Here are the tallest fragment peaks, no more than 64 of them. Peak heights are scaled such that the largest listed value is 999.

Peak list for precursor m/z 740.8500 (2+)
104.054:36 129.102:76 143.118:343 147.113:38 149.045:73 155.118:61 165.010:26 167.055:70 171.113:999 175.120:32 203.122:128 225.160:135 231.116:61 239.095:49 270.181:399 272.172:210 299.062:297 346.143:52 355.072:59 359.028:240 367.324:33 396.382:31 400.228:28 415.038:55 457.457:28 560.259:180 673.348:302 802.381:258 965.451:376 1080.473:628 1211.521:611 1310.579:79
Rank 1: VAVMDYELC(cam)QPR
Estimated confidence: confident
Also possible: none in contention
Mods: carbamidomethylation on C9; Formula: C63H101N17O20S2; Precursor error: +0.3 ppm; Cleavages seen: 10 of 11; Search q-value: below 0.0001; Order not fixed by the main ion series: V1-A2
Peak annotations:
175.12 → y1
272.17 → y2
400.23 → y3
560.26 → y4
673.35 → y5
802.38 → y6
965.45 → y7
1080.47 → y8
1211.52 → y9
1310.58 → y10
171.11 → b2
270.18 → b3
143.12 → a2
203.12 → int(VM-CO)
231.12 → int(VM)
346.14 → int(VMD)
104.05 → imm M

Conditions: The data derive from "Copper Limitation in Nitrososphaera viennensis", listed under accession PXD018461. Material from Nitrososphaera viennensis EN76 was analysed. Digest: trypsin. Analysis was carried out on Q Exactive Plus. Fragment m/z values are singly charged equivalents where a charge could be assigned, and as recorded otherwise.